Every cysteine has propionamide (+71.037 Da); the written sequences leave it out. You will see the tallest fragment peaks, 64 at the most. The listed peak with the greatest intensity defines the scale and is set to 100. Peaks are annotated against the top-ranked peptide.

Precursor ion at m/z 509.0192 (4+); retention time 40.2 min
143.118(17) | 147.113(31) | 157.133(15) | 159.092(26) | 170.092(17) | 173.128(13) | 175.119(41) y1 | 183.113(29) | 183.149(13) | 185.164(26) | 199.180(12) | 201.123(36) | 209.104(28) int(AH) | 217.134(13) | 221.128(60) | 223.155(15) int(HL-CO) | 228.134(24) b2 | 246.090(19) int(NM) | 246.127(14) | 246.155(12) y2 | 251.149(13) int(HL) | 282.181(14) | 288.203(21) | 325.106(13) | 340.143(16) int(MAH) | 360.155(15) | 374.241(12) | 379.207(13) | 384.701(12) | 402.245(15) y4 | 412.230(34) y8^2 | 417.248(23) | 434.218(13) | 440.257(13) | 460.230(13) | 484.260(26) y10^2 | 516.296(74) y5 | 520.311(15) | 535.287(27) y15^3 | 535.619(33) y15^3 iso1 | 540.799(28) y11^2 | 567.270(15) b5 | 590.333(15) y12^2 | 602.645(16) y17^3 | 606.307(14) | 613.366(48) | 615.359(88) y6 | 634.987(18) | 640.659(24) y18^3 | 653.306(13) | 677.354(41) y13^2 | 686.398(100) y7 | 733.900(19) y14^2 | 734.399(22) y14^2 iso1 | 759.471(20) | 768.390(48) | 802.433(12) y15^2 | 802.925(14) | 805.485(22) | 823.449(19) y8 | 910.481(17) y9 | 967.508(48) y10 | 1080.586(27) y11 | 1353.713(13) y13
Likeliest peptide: INMAHLCVIGSHAVNGVAR
Confidence in the match: 0.99
Alternatives: none close
PTMs: only the fixed ones | Theoretical neutral mass: 2032.0459 Da | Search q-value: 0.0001 | Neutral mass: 2032.048 Da

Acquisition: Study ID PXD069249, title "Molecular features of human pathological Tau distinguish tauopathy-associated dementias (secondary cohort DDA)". The material is from Homo sapiens. The sample: material: brain tissue, Brodmann area 39; extract: sarkosyl-insoluble fraction; clinical group: progressive supranuclear palsy. Proteolysis was carried out with trypsin. Tandem mass spectra were obtained on Q Exactive HF by means of HCD fragmentation.